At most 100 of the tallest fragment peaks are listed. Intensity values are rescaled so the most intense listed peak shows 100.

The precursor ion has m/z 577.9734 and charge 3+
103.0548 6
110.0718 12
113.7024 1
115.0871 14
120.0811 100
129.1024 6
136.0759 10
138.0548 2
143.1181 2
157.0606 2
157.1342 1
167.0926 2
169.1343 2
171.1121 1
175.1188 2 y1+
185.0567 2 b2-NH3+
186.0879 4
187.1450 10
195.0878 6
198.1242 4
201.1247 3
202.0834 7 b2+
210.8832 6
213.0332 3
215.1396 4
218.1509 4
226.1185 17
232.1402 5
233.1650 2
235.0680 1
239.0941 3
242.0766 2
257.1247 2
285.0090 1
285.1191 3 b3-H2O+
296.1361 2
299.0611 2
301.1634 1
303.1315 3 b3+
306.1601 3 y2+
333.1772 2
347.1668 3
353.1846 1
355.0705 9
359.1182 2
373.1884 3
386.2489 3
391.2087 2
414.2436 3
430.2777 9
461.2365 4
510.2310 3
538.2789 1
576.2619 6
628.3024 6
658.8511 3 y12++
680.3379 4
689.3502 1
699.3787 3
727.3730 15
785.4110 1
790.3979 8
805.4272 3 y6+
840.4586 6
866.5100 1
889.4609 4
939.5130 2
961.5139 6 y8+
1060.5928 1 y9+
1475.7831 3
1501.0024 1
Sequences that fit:
1. SNTLANAVGVLKEEMR [0.90]
Modified residues: none; Mass error: -0.1 ppm; Matched intensity: 9%; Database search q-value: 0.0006; From protein: Methylenetetrahydrofolate--tRNA-(uracil-5-)-methyltransferase TrmFO (trmFO, P39815); Observed mass: 1730.898 Da; Residues whose order the peaks leave open: S1-N2, A5-A7, G9-V10, L11-E14

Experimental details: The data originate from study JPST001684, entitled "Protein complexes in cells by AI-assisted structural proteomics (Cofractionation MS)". Species of origin: Bacillus subtilis subsp. subtilis str. 168. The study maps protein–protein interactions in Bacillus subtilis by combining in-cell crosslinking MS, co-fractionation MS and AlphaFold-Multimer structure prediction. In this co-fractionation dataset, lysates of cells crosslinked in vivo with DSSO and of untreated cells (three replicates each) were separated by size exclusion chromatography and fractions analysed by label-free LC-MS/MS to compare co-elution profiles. Protein cleavage by trypsin. Analysis was carried out on Q Exactive.